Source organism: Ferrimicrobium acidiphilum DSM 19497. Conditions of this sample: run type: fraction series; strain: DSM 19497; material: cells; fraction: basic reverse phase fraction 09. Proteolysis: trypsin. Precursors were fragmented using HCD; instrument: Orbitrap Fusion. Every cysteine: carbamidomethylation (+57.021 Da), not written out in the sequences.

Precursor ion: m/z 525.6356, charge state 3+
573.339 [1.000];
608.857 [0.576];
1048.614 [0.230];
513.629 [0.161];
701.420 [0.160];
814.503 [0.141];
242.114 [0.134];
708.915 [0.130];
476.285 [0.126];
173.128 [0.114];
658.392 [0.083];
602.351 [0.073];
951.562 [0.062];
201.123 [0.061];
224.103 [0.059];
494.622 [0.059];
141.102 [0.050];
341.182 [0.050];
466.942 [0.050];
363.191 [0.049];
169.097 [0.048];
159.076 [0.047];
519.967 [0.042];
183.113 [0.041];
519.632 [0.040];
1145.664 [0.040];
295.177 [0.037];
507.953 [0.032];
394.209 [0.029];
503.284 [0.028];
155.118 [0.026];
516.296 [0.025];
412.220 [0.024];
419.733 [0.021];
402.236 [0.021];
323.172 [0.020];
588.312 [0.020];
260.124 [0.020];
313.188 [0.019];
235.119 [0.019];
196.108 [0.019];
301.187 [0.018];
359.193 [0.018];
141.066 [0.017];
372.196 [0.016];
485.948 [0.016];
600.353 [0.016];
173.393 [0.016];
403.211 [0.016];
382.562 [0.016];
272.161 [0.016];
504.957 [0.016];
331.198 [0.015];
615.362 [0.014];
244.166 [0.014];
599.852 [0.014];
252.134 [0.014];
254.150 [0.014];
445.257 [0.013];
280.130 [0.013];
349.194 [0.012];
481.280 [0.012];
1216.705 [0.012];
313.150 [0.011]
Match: GTTVAPPHLVVTTGPK
Est. probability: 99%
Modified residues: none
Monoisotopic mass: 1573.8828 Da
Precursor mass error: +1.4 ppm
Backbone bonds with an ion: 13 of 15
Organism: Ferrimicrobium acidiphilum
Neutral mass: 1573.885 Da
Residues whose order the peaks leave open: G1-T2, P15-K16
Peak annotations: b2-18 = 141.066; internal-AP-28 = 141.102; b2 = 159.076; internal-AP = 169.097; internal-TV-28 = 173.128; internal-TV-18 = 183.113; internal-TV = 201.123; internal-PH = 235.119; b3-18 = 242.114; y2 = 244.166; internal-TVA-18 = 254.150; b3 = 260.124; internal-TVA = 272.161; y3 = 301.187; a4 = 331.198; b4-18 = 341.182; b4 = 359.193; b8-18^2+ = 372.196; y4 = 402.236; internal-APPH = 403.211; b5-18 = 412.220; internal-PPHL = 445.257; y9^2+ = 476.285; y5 = 503.284; y10-17^2+ = 516.296; parent-18^3+ = 519.632; parent-18^3+ M+1 = 519.967; y11^2+ = 573.339; y12-18^2+ = 599.852; y12-18^2+ M+1 = 600.353; y6 = 602.351; y12^2+ = 608.857; y13^2+ = 658.392; y7 = 701.420; y14^2+ = 708.915; y8 = 814.503; y9 = 951.562; y10 = 1048.614; y11 = 1145.664; y12 = 1216.705